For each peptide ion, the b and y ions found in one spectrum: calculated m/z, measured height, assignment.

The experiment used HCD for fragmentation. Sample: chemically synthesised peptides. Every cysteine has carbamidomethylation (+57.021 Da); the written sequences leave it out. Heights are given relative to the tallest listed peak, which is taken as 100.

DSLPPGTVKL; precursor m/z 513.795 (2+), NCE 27
132.102 3 y1
203.066 10 b2
260.197 3 y2
307.697 1 y6^2+
316.150 4 b3
356.224 51 y7^2+
412.766 7 y8^2+
413.203 2 b4
614.387 13 y6
711.440 100 y7
824.524 3 y8

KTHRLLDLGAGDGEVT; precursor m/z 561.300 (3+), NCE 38
110.071 19 imm(H)
120.066 100 y1
219.134 21 y2
230.150 4 b2
375.243 4 b6^2+
432.756 11 b7^2+
489.298 10 b8^2+
517.809 24 b9^2+
523.310 6 b4
553.327 24 b10^2+
581.838 12 b11^2+
636.394 4 b5
639.352 26 b12^2+
667.862 33 b13^2+
732.384 19 b14^2+
749.478 11 b6
864.505 36 b7
977.589 8 b8
1034.611 10 b9
1105.648 7 b10
1334.718 6 b13

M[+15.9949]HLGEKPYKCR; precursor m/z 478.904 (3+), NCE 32
175.119 23 y1
285.102 35 b2
335.150 13 y2
362.184 65 y5^2+
398.186 18 b3
405.202 5 b7^2+
426.231 30 y6^2+
455.207 5 b4
463.245 31 y3
519.263 44 y8^2+
550.781 4 b9^2+
575.805 95 y9^2+
584.250 13 b5
626.308 43 y4
644.335 16 y10^2+
712.345 3 b6
723.361 100 y5
851.456 6 y6
1037.520 8 y8

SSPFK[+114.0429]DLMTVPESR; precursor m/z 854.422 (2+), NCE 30
175.071 1 b2
175.119 4 y1
262.151 18 y2
391.194 4 y3
488.246 94 y4
587.315 16 y5
645.330 6 y10^2+
661.330 5 b5
688.362 28 y6
718.864 5 y11^2+
767.390 100 y12^2+
776.357 4 b6
810.906 2 y13^2+
819.403 29 y7
889.441 4 b7
932.487 25 y8
1020.482 5 b8
1047.514 49 y9
1121.530 3 b9
1220.598 5 b10
1289.652 15 y10
1436.720 5 y11

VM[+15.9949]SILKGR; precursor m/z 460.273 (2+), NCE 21
175.119 4 y1
232.140 9 y2
247.111 28 b2
334.143 9 b3
337.221 11 y6^2+
360.235 11 y3
410.739 43 y7^2+
447.227 7 b4
473.319 22 y4
560.311 3 b5
586.404 12 y5
673.436 100 y6
688.406 1 b6
745.428 1 b7
820.471 5 y7

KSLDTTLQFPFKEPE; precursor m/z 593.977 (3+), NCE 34
148.060 10 y1
216.134 1 b2
245.113 59 y2
323.674 2 b6^2+
329.218 4 b3
373.690 100 y6^2+
374.156 5 y3
380.216 6 b7^2+
444.245 13 b4
447.224 12 y7^2+
517.779 4 b9^2+
545.293 6 b5
646.341 48 b6
649.319 29 y5
746.372 66 y6
759.425 37 b7
768.409 8 b13^2+
887.483 43 b8
893.440 14 y7
1034.552 8 b9

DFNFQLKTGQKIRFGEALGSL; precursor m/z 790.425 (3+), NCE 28
132.102 82 y1
219.134 100 y2
263.103 29 b2
276.155 29 y3
377.146 32 b3
389.239 11 y4
524.214 18 b4
652.273 7 b5
688.388 4 y13^2+
738.912 4 y14^2+
765.357 11 b6
788.933 7 b13^2+
802.960 14 y15^2+
859.502 18 y16^2+
862.468 4 b14^2+
923.531 21 y17^2+
949.510 7 y9
955.500 21 b16^2+
991.018 79 b17^2+
997.065 18 y18^2+
1047.560 79 b18^2+
1054.087 32 y19^2+
1062.594 18 y10
1076.071 93 b19^2+
1119.587 43 b20^2+

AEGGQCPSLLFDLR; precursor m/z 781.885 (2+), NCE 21
175.119 7 y1
201.087 7 b2
258.108 3 b3
288.203 24 y2
315.130 3 b4
403.230 15 y3
443.188 21 b5
550.298 25 y4
560.795 8 y9^2+
603.219 40 b6
624.824 7 y10^2+
653.335 5 y11^2+
663.382 23 y5
681.845 50 y12^2+
700.272 2 b7
746.367 5 y13^2+
776.466 6 y6
787.304 2 b8
863.499 4 y7
900.388 9 b9
960.551 100 y8
1013.472 11 b10
1120.582 43 y9
1160.541 7 b11
1248.641 3 y10
1275.567 10 b12
1305.662 2 y11
1362.683 5 y12
1388.651 3 b13

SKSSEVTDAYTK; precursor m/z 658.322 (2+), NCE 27
147.113 7 y1
216.134 66 b2
248.160 13 y2
303.166 13 b3
390.198 3 b4
411.224 6 y3
482.261 16 y4
519.241 8 b5
585.270 2 b11^2+
597.288 7 y5
614.806 12 y11^2+
618.309 8 b6
698.336 21 y6
719.357 2 b7
797.404 19 y7
834.384 9 b8
905.421 4 b9
926.447 11 y8
1013.479 25 y9
1068.484 7 b10
1100.511 100 y10
1169.532 5 b11

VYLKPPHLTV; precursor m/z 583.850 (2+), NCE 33
110.071 8 imm(H)
118.086 2 y1
219.134 11 y2
263.139 49 b2
332.218 1 y3
376.223 4 b3
396.242 2 y7^2+
418.245 14 b7^2+
469.277 9 y4
474.787 2 b8^2+
525.311 3 b9^2+
534.316 2 y9^2+
566.330 8 y5
663.382 100 y6
698.424 2 b6
791.477 22 y7
835.482 12 b7
904.561 16 y8
1067.625 6 y9

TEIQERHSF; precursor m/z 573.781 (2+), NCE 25
166.086 6 y1
231.098 86 b2
253.118 36 y2
344.182 15 b3
390.177 10 y3
402.193 7 y6^2+
447.725 44 b7^2+
458.735 100 y7^2+
472.240 7 b4
491.241 95 b8^2+
523.257 23 y8^2+
546.278 30 y4
601.283 7 b5
675.321 35 y5
757.384 21 b6
803.379 70 y6
894.443 35 b7
916.464 69 y7
1045.506 3 y8

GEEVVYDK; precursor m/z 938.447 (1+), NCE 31
147.113 13 y1
187.071 30 b2
262.140 33 y2
316.114 84 b3
415.182 98 b4
425.203 100 y3
514.251 31 b5
524.271 53 y4
623.340 17 y5
677.314 5 b6
752.383 13 y6